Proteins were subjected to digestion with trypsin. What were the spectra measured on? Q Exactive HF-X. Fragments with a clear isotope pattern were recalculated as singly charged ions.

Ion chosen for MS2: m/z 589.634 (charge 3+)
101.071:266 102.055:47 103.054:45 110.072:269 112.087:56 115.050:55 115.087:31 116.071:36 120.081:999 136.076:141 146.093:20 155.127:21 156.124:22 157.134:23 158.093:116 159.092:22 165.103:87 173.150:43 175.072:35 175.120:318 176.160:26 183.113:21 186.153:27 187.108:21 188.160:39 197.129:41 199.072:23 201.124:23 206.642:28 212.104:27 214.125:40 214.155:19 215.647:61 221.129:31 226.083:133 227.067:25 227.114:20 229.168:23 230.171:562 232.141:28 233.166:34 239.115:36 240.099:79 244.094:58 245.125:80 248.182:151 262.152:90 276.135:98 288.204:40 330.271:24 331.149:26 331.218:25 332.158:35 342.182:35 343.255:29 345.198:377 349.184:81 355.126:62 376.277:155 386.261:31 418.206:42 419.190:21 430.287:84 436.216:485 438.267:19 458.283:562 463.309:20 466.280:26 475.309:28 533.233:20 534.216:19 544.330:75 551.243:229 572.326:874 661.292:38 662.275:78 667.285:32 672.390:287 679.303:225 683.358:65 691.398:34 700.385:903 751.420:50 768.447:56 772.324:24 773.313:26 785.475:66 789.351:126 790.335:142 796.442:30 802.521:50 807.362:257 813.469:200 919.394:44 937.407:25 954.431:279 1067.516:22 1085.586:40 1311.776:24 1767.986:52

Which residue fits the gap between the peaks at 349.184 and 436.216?
Delta = 87.032; match: serine (S) (residue mass 87.032).

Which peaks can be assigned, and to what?
Q immonium at 101.071 | R-NH3 immonium at 112.087 | F immonium at 120.081 | y1-NH3 at 158.093 | int(SS) at 175.072 | y1 at 175.120 | intact tag at 230.171 | int(QD) at 244.094 | y2-NH3 at 245.125 | y2 at 262.152 | int(FQ) at 276.135 | y6-H2O^2 at 331.149 | y3-NH3 at 332.158 | b1 at 345.198 | y3 at 349.184 | y4-H2O at 418.206 | y4-NH3 at 419.190 | a2 at 430.287 | y4 at 436.216 | b2 at 458.283 | y5-H2O at 533.233 | y5-NH3 at 534.216 | a3 at 544.330 | y5 at 551.243 | b3 at 572.326 | y6-H2O at 661.292 | y6-NH3 at 662.275 | a4 at 672.390 | y6 at 679.303 | b4-NH3 at 683.358 | b4 at 700.385 | a5 at 785.475 | y7-H2O at 789.351 | y7-NH3 at 790.335 | b5-NH3 at 796.442 | y7 at 807.362 | b5 at 813.469 | y8-NH3 at 937.407 | y8 at 954.431 | y9 at 1067.516

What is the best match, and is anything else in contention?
{"(tmt)-DLNQLFQQDSSSR": "99%"}

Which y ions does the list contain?
y1, y2, y3, y4, y5, y6, y7, y8 and y9.

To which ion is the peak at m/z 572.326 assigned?
For m/z 572.326, the assignment is b3: the first 3 residues (DLN), charge 1+.

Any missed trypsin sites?
Count: 0.

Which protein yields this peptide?
ELKS/Rab6-interacting/CAST family member 1 (ERC1, Q8IUD2), residues 241 to 253.